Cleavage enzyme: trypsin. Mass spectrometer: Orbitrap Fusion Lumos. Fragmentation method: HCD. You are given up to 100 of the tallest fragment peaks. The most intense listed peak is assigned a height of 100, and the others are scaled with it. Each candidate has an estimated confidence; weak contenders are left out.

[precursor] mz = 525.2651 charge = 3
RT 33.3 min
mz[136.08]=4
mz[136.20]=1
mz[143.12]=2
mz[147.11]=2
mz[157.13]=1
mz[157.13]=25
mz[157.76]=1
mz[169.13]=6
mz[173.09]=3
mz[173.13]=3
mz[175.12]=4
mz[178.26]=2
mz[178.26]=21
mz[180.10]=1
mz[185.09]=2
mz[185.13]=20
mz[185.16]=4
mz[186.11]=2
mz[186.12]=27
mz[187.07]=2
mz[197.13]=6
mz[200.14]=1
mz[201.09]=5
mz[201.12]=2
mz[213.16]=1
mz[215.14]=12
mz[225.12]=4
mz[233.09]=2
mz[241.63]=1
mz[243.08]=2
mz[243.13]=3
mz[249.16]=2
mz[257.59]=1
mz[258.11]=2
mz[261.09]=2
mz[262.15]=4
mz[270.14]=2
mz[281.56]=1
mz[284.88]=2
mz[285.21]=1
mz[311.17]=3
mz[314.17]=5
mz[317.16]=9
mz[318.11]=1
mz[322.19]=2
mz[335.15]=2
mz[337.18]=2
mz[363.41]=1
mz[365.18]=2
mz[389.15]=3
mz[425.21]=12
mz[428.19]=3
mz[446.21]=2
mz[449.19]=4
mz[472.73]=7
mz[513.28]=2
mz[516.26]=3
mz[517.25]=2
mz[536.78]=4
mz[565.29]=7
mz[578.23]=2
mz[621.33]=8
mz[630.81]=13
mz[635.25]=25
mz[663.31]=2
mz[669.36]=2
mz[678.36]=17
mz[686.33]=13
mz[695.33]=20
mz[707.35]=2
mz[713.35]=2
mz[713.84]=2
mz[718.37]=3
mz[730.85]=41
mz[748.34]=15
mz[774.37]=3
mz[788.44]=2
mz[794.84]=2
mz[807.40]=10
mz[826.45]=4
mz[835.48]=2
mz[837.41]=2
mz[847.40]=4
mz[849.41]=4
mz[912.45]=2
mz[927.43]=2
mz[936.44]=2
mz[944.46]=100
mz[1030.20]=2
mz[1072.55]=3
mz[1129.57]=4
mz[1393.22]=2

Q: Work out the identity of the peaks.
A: 175.12 [y1], 335.15 [y2], 449.19 [y3], 578.23 [y4], 635.25 [y5], 748.34 [y6], 847.40 [y7], 944.46 [y8], 472.73 [y8^2], 1072.55 [y9], 536.78 [y9^2], 1129.57 [y10], 565.29 [y10^2], 630.81 [y11^2], 695.33 [y12^2], 730.85 [y13^2], 185.13 [b2], 314.17 [b3], 826.45 [b8], 927.43 [y8-17], 686.33 [y12-18^2], 157.13 [a2], 169.13 [internal PV-28], 173.09 [internal AE-28], 185.16 [internal VL-28], 186.12 [internal GK], 187.07 [internal GE], 197.13 [internal PV], 201.09 [internal AE], 213.16 [internal VL], 233.09 [internal EM-28], 243.08 [internal EM-18], 261.09 [internal EM], 317.16 [internal MGK], 318.11 [internal EMG], 389.15 [internal AEMG], 446.21 [internal EMGK]

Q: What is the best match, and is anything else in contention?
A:
1) IAEMGKPVLGENC(cam)R, 99%

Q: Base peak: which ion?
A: m/z 944.46, ion y8, the last 8 residues (PVLGENCR), charge 1+.

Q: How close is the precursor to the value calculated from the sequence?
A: The calculated value is m/z 525.2657, and the resulting error is -1.1 ppm.